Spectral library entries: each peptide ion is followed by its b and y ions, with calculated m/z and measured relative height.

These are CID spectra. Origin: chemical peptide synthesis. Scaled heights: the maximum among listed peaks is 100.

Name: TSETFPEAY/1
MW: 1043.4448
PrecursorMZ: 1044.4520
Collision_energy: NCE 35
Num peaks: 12
318.130 1 b3
382.161 1 y3
419.177 1 b4
479.214 100 y4
566.246 7 b5
626.282 11 y5
663.298 2 b6
727.330 6 y6
792.341 6 b7
856.372 3 y7
863.378 35 b8
943.404 1 y8

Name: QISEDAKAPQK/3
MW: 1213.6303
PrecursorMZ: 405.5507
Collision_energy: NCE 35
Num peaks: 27
147.113 2 y1
186.616 1 y3 2+
222.134 1 y4 2+
242.150 1 b2
275.171 1 y2
321.700 100 y6 2+
329.182 1 b3
372.224 5 y3
379.214 11 y7 2+
386.695 1 b7 2+
422.214 1 b8 2+
443.261 13 y4
443.735 13 y8 2+
458.225 1 b4
470.740 1 b9 2+
487.251 42 y9 2+
534.770 4 b10 2+
543.793 1 y10 2+
571.356 1 y5
573.251 4 b5
642.393 1 y6
644.289 1 b6
757.420 1 y7
772.384 1 b7
843.421 1 b8
886.463 1 y8
940.473 1 b9

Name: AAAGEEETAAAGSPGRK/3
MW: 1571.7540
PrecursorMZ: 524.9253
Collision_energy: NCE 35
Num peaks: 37
147.113 1 y1
214.119 8 b3
229.148 1 y4 2+
271.140 2 b4
272.664 1 y5 2+
301.174 1 y6 2+
303.214 1 y2
336.693 1 y7 2+
360.235 1 y3
372.212 3 y8 2+
400.183 5 b5
407.730 2 y9 2+
457.288 3 y4
458.254 6 y10 2+
529.225 1 b6
544.320 1 y5
587.297 30 y12 2+
601.342 3 y6
651.818 23 y13 2+
658.268 1 b7
672.379 2 y7
680.329 100 y14 2+
713.831 1 b16 2+
743.416 1 y8
751.366 17 y16 2+
759.316 1 b8
814.453 1 y9
830.353 1 b9
901.390 1 b10
915.501 1 y10
972.427 1 b11
1029.448 1 b12
1044.543 1 y11
1116.480 1 b13
1173.586 1 y12
1213.533 1 b14
1302.628 1 y13

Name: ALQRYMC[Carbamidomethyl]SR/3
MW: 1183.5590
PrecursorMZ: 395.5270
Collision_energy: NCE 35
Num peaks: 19
175.119 2 y1
185.128 90 b2
211.594 4 y3 2+
235.148 5 b4 2+
262.151 8 y2
277.115 3 y4 2+
313.187 9 b3
316.679 13 b5 2+
382.200 36 b6 2+
422.182 58 y3
436.697 100 y6 2+
462.215 6 b7 2+
469.288 4 b4
505.731 6 b8 2+
553.222 14 y4
557.268 46 y8 2+
632.352 6 b5
716.285 4 y5
763.392 2 b6

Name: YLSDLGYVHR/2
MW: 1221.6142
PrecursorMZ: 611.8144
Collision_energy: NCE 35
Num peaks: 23
175.119 2 y1
277.155 23 b2
312.178 14 y2
316.169 4 y5 2+
364.187 7 b3
372.711 8 y6 2+
411.246 23 y3
430.225 3 y7 2+
473.741 70 y8 2+
479.214 26 b4
524.759 1 b9 2+
530.283 17 y9 2+
574.310 25 y4
592.298 15 b5
631.331 81 y5
649.319 5 b6
744.415 40 y6
812.383 8 b7
859.442 18 y7
911.451 7 b8
946.474 100 y8
1048.510 16 b9
1059.558 1 y9

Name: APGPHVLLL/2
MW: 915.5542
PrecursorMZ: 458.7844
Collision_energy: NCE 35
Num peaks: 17
132.102 5 y1
169.097 2 b2
226.119 1 b3
245.186 25 y2
280.153 1 b6 2+
336.695 4 b7 2+
346.229 1 y6 2+
374.739 5 y7 2+
393.237 100 b8 2+
423.266 19 y8 2+
559.299 11 b6
594.397 1 y5
672.383 41 b7
691.450 1 y6
748.472 7 y7
785.467 80 b8
845.524 1 y8

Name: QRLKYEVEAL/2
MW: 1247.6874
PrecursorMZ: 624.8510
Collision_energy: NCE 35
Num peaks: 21
203.139 6 y2
285.167 12 b2
332.182 7 y3
398.251 12 b3
409.730 11 b6 2+
426.229 1 y7 2+
431.250 6 y4
459.264 25 b7 2+
523.785 64 b8 2+
526.346 34 b4
559.304 100 b9 2+
560.822 5 y9 2+
689.409 12 b5
723.356 6 y6
818.452 36 b6
851.451 3 y7
917.520 52 b7
964.535 6 y8
1046.563 11 b8
1117.600 1 b9
1120.636 1 y9

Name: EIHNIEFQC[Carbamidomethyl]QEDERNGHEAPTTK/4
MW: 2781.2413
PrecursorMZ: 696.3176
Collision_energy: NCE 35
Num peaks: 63
223.634 1 y4 2+
243.134 2 b2
248.160 1 y2
259.153 2 y5 2+
318.826 1 y9 3+
370.860 6 y10 3+
380.193 6 b3
392.203 4 y7 2+
413.874 6 y11 3+
420.714 4 y8 2+
442.219 4 b7 2+
446.261 8 y4
452.216 4 y12 3+
494.236 7 b4
495.231 5 y13 3+
506.248 7 b8 2+
517.298 15 y5
537.917 5 y14 3+
555.786 5 y10 2+
586.264 4 b9 2+
591.260 23 y15 3+
607.320 6 b5
610.269 1 b14 3+
620.307 17 y11 2+
633.947 17 y16 3+
646.341 16 y6
648.283 1 b15 3+
650.293 3 b10 2+
677.821 23 y12 2+
682.969 45 y17 3+
712.977 4 b17 3+
714.814 4 b11 2+
725.984 51 y18 3+
736.362 7 b6
742.342 40 y13 2+
755.991 5 b18 3+
763.678 46 y19 3+
772.328 1 b12 2+
783.400 4 y7
801.693 100 y20 3+
806.372 59 y14 2+
836.849 1 b13 2+
847.379 43 y21 3+
879.386 15 b22 3+
883.431 5 b7
885.073 2 y22 3+
886.387 82 y15 2+
950.416 13 y16 2+
954.464 2 y9
971.921 2 b15 2+
1000.432 2 b16 2+
1011.489 4 b8
1023.950 10 y17 2+
1068.961 1 b17 2+
1088.472 7 y18 2+
1133.483 1 b18 2+
1145.014 1 y19 2+
1169.001 1 b19 2+
1171.520 1 b9
1202.035 1 y20 2+
1239.608 1 y11
1543.648 1 b12
1672.691 1 b13

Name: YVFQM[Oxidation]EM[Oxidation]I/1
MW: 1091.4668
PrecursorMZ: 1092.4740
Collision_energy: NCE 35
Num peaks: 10
408.180 2 y3
410.207 4 b3
538.266 6 b4
555.215 33 y4
683.274 32 y5
685.301 27 b5
814.344 40 b6
830.342 100 y6
929.411 2 y7
961.379 89 b7